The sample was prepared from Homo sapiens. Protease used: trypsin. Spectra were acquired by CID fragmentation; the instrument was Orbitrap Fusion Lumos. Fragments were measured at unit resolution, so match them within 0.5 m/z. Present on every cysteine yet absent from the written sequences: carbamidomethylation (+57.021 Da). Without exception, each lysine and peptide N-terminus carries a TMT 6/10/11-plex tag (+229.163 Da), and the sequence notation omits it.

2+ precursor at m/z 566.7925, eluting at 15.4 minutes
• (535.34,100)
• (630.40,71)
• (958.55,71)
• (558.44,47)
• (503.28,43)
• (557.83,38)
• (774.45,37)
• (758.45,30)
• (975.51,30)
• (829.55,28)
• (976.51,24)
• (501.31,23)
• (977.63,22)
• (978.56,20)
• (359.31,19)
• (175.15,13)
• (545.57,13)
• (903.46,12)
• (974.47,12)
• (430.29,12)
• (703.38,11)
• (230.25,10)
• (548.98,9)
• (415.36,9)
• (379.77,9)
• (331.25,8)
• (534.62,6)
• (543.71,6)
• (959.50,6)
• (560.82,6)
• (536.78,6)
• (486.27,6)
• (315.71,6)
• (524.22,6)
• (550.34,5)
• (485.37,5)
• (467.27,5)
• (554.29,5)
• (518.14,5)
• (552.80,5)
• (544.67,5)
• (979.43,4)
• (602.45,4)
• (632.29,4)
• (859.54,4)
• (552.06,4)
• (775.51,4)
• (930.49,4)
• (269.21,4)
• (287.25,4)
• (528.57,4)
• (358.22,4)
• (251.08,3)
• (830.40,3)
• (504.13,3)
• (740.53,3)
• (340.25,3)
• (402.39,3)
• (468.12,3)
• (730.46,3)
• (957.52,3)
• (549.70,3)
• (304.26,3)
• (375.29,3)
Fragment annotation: 175.15 = y1, 304.26 = y2, 375.29 = y3, 503.28 = y4, 632.29 = y5, 703.38 = y6, 774.45 = y7, 359.31 = b1, 430.29 = b2, 501.31 = b3, 630.40 = b4, 758.45 = b5, 829.55 = b6, 958.55 = b7, 287.25 = y2-NH3, 358.22 = y3-NH3, 485.37 = y4-H2O, 486.27 = y4-NH3, 740.53 = b5-H2O, 331.25 = a1, 402.39 = a2, 730.46 = a5, 930.49 = a7, 557.83 = parent-H2O++, 504.13 = y4 isotope, 775.51 = y7 isotope, 830.40 = b6 isotope, 959.50 = b7 isotope
Best match: EAAEQAER (very strong, 99%)
Calculated mass: 1131.5723 Da; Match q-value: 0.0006; From protein: SWI/SNF-related matrix-associated actin-dependent regulator of chromatin subfamily E member 1 (SMARCE1, Q969G3); Position in protein: 306-313; Protein's organism: Homo sapiens; Neutral mass: 1131.570 Da